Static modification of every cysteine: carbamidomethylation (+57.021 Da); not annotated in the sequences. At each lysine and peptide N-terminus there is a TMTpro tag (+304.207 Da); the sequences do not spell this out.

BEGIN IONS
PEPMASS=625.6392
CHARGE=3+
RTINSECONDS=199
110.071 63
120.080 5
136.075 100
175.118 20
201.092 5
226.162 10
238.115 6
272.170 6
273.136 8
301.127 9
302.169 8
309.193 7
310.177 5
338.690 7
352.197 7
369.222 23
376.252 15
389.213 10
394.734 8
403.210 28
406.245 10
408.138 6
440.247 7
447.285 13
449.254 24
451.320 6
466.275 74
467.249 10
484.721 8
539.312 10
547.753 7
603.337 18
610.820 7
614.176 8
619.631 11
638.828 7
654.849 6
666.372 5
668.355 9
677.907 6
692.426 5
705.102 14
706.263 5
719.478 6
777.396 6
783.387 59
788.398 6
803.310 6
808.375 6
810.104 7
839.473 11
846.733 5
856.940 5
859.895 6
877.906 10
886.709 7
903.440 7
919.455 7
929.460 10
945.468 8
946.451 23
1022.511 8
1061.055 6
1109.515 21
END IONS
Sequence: AYEDYYYHPPPR (confidence 99%)
Modifications: only the fixed ones
Formula: C83[13C]7H120N18[15N]2O24
Precursor error: -0.1 ppm
Intensity explained: 61%
Protein: Heterogeneous nuclear ribonucleoprotein R (HNRNPR, O43390)
Residues: 430-441
Specificity: one end was not made by the enzyme
Residues whose order the peaks leave open: none
Assignments: 110.071 imm H, 136.075 imm Y, 175.118 y_1, 272.170 y_2, 273.136 int. YH-CO, 301.127 int. YH, 302.169 y_5²⁺, 352.197 y_3-NH3, 369.222 y_3, 376.252 b_1, 408.138 int. YED, 449.254 y_4-NH3, 466.275 y_4, 539.312 b_2, 603.337 y_5, 619.631 prec-H2O³⁺, 668.355 b_3, 783.387 b_4, 929.460 y_7, 946.451 b_5, 1109.515 b_6

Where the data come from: The sample derives from Homo sapiens. Experimental condition: run type: fraction series; material: spinal cord tissue; extract: high-pH reversed-phase peptide fraction; fraction: 54. Protein digestion was performed with trypsin. Instrument: Orbitrap Astral; fragmentation: HCD.